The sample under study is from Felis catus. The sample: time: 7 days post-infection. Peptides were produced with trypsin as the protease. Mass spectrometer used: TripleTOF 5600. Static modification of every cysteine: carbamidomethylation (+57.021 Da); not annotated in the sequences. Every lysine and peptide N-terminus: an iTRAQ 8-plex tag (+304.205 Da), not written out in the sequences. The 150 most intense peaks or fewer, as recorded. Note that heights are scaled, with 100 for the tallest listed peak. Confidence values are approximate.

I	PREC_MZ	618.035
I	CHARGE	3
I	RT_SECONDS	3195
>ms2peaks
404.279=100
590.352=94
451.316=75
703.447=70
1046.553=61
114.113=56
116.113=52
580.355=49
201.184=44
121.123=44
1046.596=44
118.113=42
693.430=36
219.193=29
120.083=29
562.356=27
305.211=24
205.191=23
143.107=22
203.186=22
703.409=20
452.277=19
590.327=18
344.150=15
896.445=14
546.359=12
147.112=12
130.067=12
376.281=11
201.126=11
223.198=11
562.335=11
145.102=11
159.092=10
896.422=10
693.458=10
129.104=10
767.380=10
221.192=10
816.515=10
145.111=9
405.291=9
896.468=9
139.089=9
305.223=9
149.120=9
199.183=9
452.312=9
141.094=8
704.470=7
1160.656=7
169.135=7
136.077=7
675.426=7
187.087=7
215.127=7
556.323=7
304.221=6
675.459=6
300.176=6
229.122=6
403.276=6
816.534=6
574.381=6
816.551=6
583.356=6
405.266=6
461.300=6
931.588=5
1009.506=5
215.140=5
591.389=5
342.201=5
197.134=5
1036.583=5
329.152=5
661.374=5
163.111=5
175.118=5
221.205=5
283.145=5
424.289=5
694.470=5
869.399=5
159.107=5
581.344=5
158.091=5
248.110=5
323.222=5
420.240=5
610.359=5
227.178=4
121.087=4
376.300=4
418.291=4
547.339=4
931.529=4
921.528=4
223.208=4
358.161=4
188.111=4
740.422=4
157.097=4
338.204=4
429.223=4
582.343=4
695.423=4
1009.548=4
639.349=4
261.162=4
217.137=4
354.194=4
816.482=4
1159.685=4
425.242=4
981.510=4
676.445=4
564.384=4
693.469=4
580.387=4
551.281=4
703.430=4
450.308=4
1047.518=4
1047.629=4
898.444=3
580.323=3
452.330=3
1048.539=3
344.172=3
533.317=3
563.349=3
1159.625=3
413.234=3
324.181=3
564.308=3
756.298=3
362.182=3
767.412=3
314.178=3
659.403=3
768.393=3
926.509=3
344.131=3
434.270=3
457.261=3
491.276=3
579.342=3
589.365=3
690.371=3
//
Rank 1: VWLIDDILEK (prob. 99%)
Modified residues: only the fixed ones | Molecular formula: C73[13C]14H142N18[15N]2O23 | Calculated monoisotopic mass: 1851.0967 Da | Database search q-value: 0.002 | Protein match: Pseudouridine synthase I TruA alpha/beta domain-containing protein (PUS1, A0ABI7ZRD6) | Position in protein: 162-171 | Taxon: Felis catus | Observed mass: 1851.083 Da | Residues the ladder does not order: none
Annotation:
404.28	b(1)
590.35	b(2)
451.32	y(1)
703.45	b(3)
114.11	tag reporter
116.11	tag reporter
580.36	y(2)
1046.60	b(6)
118.11	tag reporter
562.36	a(2)
305.21	tag ion
452.28	y(5)-18^2
376.28	a(1)
159.09	immonium W
693.46	y(3)
675.43	y(3)-18
675.46	a(3)
816.53	b(4)
342.20	internal-LID
1036.58	y(6)
1159.69	b(7)